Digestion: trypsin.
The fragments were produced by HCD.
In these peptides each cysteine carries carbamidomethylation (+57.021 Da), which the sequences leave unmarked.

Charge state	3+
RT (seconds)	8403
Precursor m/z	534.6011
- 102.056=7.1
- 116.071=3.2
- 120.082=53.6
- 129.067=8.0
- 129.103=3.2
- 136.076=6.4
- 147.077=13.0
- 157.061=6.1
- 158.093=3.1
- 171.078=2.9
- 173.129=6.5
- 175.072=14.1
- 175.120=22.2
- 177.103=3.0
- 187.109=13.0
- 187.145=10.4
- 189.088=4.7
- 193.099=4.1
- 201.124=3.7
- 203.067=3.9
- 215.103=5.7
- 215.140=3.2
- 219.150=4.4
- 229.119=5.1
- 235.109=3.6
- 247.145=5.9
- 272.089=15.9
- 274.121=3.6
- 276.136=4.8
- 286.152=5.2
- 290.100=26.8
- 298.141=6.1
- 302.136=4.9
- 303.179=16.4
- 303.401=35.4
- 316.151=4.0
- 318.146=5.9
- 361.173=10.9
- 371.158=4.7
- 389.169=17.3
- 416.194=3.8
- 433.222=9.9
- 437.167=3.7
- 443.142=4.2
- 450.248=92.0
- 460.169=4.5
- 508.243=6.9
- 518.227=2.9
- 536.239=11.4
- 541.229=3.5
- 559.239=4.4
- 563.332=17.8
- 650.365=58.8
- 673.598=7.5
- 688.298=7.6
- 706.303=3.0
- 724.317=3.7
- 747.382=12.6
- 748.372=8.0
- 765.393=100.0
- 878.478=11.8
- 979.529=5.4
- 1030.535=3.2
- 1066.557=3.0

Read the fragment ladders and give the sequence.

Given a precursor m/z of 534.6011 and a charge of 3+, the neutral mass equals 1600.781 Da.

y ladder as read from the C-terminus, with water plus a proton (19.018) as the base:
y1 175.120: +156.102 = R
y2 303.179: +128.059 = Q
y3 450.248: +147.069 = F
y4 563.332: +113.084 = L/I
y5 650.365: +87.033 = S
y6 765.393: +115.028 = D
y7 878.478: +113.085 = L/I
y8 979.529: +101.051 = T
y9 1066.557: +87.028 = S
End of the y ladder to MH+: 535.23 = residues not identified by this step

b fragments, read from the N-terminus, starting with one proton (1.007):
b2 175.072: +174.065 = a gap consistent with S + S
b3 290.100: +115.028 = D
b4 389.169: +99.069 = V
b5 536.239: +147.070 = F
b7 724.317: +188.078 = possibly G + M, or S + T

Sequence with mass gaps: [174.065 Da]DVFSTLDSLFQR. Mass does not tell L from I, so L stands for either.

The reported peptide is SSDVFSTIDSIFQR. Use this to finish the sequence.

174.065 = SS (calculated 174.064)
Its calculated mass is 1600.773 Da, and the precursor gives 1600.781.

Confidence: 0.99
Ions assigned: 120.082 (imm(F)); 147.077 (a2); 157.061 (b2-H2O); 158.093 (y1-NH3); 171.078 (int(ST-H2O)); 173.129 (int(SI-CO)); 175.072 (b2); 175.120 (y1); 187.109 (int(DV-CO)); 187.145 (int(TI-CO)); 189.088 (int(ST)); 201.124 (int(SI)); 203.067 (int(SD)); 215.103 (int(DV)); 215.140 (int(TI)); 219.150 (int(VF-CO)); 229.119 (int(ID)); 235.109 (int(FS)); 247.145 (int(VF)); 272.089 (b3-H2O); 276.136 (int(FQ)); 286.152 (y2-NH3); 290.100 (b3); 298.141 (int(IDS-H2O)); 302.136 (int(SDV)); 303.179 (y2); 316.151 (int(IDS)); 361.173 (a4); 371.158 (b4-H2O); 389.169 (b4); 433.222 (y3-NH3); 450.248 (y3); 508.243 (a5); 518.227 (b5-H2O); 536.239 (b5); 563.332 (y4); 650.365 (y5); 706.303 (b7-H2O); 724.317 (b7); 747.382 (y6-H2O); 748.372 (y6-NH3); 765.393 (y6); 878.478 (y7); 979.529 (y8); 1066.557 (y9)